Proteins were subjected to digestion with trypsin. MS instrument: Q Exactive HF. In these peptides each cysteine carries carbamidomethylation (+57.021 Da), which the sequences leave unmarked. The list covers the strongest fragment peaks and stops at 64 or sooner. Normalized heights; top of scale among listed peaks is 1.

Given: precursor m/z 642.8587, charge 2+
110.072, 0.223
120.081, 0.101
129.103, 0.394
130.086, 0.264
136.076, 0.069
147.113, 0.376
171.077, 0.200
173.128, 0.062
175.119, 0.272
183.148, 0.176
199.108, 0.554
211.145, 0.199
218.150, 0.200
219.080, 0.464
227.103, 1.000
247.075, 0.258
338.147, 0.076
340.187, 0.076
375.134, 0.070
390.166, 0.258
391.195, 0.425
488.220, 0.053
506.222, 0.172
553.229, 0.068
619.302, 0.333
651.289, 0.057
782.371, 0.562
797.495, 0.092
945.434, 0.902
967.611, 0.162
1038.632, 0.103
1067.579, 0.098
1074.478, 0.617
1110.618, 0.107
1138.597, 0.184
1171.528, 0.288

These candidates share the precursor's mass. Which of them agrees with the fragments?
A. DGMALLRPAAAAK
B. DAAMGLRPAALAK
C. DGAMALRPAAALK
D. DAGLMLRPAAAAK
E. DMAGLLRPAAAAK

Option E: DMAGLLRPAAAAK. Matched b and y ions stand at 7 for A, 4 for B, 3 for C, 6 for D and 10 for E.

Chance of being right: 99%
Fragment matches: [(129.103, "y1-H2O"), (130.086, "y1-NH3"), (147.113, "y1"), (218.150, "y2"), (219.080, "a2"), (247.075, "b2"), (375.134, "b4"), (488.220, "b5"), (797.495, "y8"), (967.611, "y10"), (1038.632, "y11"), (1067.579, "b11"), (1138.597, "b12")]
Apparently also in the isolation window: IPEYYIDSER, 2+, precursor 642.81. Ions: y1 175.119, b2 211.145, b3 340.187, y3 391.195, y4 506.222, y5 619.302, y6 782.371, y7 945.434, y8 1074.478, y9 1171.528